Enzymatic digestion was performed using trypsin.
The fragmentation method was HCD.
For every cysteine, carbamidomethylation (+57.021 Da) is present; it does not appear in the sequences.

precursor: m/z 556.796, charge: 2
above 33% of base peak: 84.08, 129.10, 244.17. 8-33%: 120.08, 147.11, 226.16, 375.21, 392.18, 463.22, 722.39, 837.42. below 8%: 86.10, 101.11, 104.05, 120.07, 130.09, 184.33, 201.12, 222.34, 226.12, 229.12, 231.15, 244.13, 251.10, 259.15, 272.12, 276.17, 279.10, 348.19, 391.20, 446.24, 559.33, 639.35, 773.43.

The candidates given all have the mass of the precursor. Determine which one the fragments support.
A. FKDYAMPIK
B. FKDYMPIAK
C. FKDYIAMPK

Candidate C.

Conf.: 99%
Interpreted peaks:
- y1, 147.11
- y2, 244.17
- y3, 375.21
- y4, 446.24
- y5, 559.33
- y6, 722.39
- y7, 837.42
- b2, 276.17
- b3, 391.20
- y1-18, 129.10
- y1-17, 130.09
- y2-18, 226.16
- b2-17, 259.15
- internal DY-28, 251.10
- internal DY, 279.10
- internal YIA, 348.19
- internal DYI, 392.18
- internal DYIA, 463.22
- imm(K-17), 84.08
- imm(L/I), 86.10
- imm(K), 101.11
- imm(M), 104.05
- imm(F), 120.08